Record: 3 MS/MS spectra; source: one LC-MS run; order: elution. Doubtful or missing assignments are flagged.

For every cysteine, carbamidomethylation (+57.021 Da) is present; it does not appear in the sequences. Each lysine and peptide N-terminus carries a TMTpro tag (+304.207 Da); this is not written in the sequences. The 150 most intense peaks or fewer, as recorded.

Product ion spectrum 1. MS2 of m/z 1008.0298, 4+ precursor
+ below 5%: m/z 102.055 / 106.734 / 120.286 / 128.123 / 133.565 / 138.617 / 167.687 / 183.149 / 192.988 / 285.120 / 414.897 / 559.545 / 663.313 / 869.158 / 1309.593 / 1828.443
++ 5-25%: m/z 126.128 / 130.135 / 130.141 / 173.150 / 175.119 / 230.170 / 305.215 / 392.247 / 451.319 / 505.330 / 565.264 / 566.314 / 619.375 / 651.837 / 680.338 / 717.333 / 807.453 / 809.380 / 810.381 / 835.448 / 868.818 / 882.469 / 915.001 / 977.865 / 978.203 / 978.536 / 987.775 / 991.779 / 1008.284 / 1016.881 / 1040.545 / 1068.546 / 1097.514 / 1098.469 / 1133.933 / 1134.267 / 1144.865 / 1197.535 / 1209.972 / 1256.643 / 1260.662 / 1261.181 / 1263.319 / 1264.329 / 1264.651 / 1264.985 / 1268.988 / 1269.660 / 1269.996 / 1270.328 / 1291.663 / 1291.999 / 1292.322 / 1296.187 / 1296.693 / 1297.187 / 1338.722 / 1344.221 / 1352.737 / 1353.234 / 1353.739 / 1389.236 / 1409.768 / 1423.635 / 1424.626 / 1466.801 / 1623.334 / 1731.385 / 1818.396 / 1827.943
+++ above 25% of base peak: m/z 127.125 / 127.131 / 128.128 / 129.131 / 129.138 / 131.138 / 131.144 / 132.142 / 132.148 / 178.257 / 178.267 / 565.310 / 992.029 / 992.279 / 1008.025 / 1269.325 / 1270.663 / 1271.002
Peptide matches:
1. SLNSEM(+15.99)DNILANLRLPAKPEVSSDEDVQYR picked at isotope +1 - 0.80
2. SLNSEM(+15.99)DN(+0.98)ILANLRLPAKPEVSSDEDVQYR - 0.10
3. SLNSEM(+15.99)DNILAN(+0.98)LRLPAKPEVSSDEDVQYR - 0.05
Organism: Mus musculus
Neutral mass: 4028.090 Da (M+1 peak)
Peaks accounted for under the best match: 102.055 = immonium E, 126.128 = tag reporter, 127.125 = tag reporter, 127.131 = tag reporter, 128.123 = tag reporter, 128.128 = tag reporter, 129.131 = tag reporter, 129.138 = tag reporter, 130.135 = tag reporter, 130.141 = tag reporter, 131.138 = tag reporter, 131.144 = tag reporter, 132.142 = tag reporter, 132.148 = tag reporter, 175.119 = y1, 305.215 = tag ion, 392.247 = b1, 505.330 = b2, 565.310 = y4, 566.314 = y4 M+1, 619.375 = b3, 663.313 = y5-NH3, 680.338 = y5, 807.453 = a5, 809.380 = y6, 810.381 = y6 M+1, 835.448 = b5, 977.865 = y23^3+, 978.203 = y23^3+ M+1, 978.536 = y23^3+ M+2, 991.779 = parent-CH4SO^4+, 992.029 = parent-CH4SO^4+ M+1, 992.279 = parent-CH4SO^4+ M+2, 1097.514 = b7, 1098.469 = y9, 1197.535 = y10, 1260.662 = y19^2+, 1296.187 = y20^2+, 1296.693 = y20^2+ M+1, 1297.187 = y20^2+ M+2, 1344.221 = y21-NH3^2+, 1352.737 = y21^2+, 1353.234 = y21^2+ M+1, 1353.739 = y21^2+ M+2, 1423.635 = y12, 1424.626 = y12 M+1

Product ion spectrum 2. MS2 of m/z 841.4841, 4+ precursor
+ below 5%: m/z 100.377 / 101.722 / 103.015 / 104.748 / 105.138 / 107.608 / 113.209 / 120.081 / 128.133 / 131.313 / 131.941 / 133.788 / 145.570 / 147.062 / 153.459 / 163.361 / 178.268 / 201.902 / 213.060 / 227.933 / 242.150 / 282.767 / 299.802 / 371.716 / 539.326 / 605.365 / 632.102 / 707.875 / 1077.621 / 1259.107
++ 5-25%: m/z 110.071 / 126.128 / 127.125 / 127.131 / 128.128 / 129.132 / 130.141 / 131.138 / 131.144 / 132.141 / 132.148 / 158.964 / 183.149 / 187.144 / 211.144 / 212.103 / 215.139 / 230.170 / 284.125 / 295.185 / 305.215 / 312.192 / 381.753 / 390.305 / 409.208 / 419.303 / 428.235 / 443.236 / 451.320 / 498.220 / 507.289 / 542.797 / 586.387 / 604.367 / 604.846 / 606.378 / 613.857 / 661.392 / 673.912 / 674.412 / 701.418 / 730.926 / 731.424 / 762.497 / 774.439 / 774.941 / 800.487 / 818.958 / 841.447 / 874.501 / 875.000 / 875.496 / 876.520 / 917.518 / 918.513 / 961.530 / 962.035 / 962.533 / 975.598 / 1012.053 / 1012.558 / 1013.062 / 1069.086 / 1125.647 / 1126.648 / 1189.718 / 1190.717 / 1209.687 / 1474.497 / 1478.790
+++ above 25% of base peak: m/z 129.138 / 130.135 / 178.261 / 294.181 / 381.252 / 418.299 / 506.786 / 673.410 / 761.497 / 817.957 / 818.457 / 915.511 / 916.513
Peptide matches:
1. IPADVDPLTITSSLSSDGVLTVN(+0.98)GPRK picked at isotope +1 - 0.90
Monoisotopic mass: 3360.8637 Da
Share of listed intensity explained: 75%
Organism: Mus musculus
Neutral mass: 3361.907 Da (M+1 peak)
Order not fixed by the main ion series: P2-A3, T9-I10, G18-V19, L20-T21, G24-R26
Peaks accounted for: 126.128 = tag reporter, 127.125 = tag reporter, 127.131 = tag reporter, 128.128 = tag reporter, 128.133 = tag reporter, 129.132 = tag reporter, 129.138 = tag reporter, 130.135 = tag reporter, 130.141 = tag reporter, 131.138 = tag reporter, 131.144 = tag reporter, 132.141 = tag reporter, 132.148 = tag reporter, 183.149 = int PL-CO, 187.144 = int LT-CO, 211.144 = int PL, 215.139 = int LT, 284.125 = int PAD, 294.181 = int PLT-H2O, 295.185 = int PLT-H2O M+1, 305.215 = tag ion, 312.192 = int PLT, 381.252 = y4^2+, 381.753 = y4^2+ M+1, 390.305 = a1, 418.299 = b1, 419.303 = b1 M+1, 451.320 = y1, 498.220 = int PADVD, 586.387 = b3, 673.410 = y10^2+, 673.912 = y10^2+ M+1, 674.412 = y10^2+ M+2, 701.418 = b4, 730.926 = y11^2+, 731.424 = y11^2+ M+1, 761.497 = y4, 762.497 = y4 M+1, 774.439 = y12^2+, 774.941 = y12^2+ M+1, 800.487 = b5, 817.957 = y13^2+, 818.457 = y13^2+ M+1, 818.958 = y13^2+ M+2, 874.501 = y14^2+, 875.000 = y14^2+ M+1, 875.496 = y14^2+ M+2, 876.520 = y5, 915.511 = b6, 916.513 = b6 M+1, 917.518 = b6 M+2, 961.530 = y16^2+, 962.035 = y16^2+ M+1, 962.533 = y16^2+ M+2, 975.598 = y6, 1012.053 = y17^2+, 1012.558 = b7, 1125.647 = b8, 1126.648 = b8 M+1, 1189.718 = y8, 1190.717 = y8 M+1

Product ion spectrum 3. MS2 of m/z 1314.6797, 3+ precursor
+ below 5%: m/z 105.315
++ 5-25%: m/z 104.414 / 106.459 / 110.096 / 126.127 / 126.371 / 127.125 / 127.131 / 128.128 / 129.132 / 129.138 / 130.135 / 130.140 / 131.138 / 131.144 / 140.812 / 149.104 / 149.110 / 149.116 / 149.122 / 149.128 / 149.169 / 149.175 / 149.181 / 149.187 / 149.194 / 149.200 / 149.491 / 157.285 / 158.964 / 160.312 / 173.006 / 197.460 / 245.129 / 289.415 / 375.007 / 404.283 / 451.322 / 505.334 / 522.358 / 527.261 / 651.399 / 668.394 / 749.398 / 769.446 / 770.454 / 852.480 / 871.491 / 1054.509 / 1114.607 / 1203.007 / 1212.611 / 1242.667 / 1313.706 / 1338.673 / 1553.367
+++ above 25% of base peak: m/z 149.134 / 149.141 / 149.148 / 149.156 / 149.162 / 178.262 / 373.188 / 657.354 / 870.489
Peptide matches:
1. VTYTTPFQATTSSLEAVPFASVANVACGDEAK picked at isotope +1 - 0.90
Monoisotopic mass: 3940.0061 Da
Share of listed intensity explained: 41%
Organism: Mus musculus
Neutral mass: 3941.017 Da (M+1 peak)
Order not fixed by the main ion series: P6-F7, A9-V22, A23-V25, A26-D29
Peaks accounted for: 126.127 = tag reporter, 127.125 = tag reporter, 127.131 = tag reporter, 128.128 = tag reporter, 129.132 = tag reporter, 129.138 = tag reporter, 130.135 = tag reporter, 130.140 = tag reporter, 131.138 = tag reporter, 131.144 = tag reporter, 373.188 = int PFQ, 404.283 = b1, 451.322 = y1, 505.334 = b2, 522.358 = y2, 651.399 = y3, 668.394 = b3, 749.398 = y4-NH3, 769.446 = b4, 770.454 = b4 M+1, 852.480 = b5-H2O, 870.489 = b5, 871.491 = b5 M+1, 1054.509 = y7, 1114.607 = b7, 1242.667 = b8, 1338.673 = y10

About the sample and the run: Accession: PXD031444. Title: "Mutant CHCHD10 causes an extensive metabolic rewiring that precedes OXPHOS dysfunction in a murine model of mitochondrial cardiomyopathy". The sample comes from Mus musculus. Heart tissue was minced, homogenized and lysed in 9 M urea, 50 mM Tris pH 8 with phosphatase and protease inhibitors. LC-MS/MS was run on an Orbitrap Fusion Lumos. Experimental condition: material: heart. The sample was digested using trypsin. Instrument: Orbitrap Fusion Lumos; fragmentation: HCD.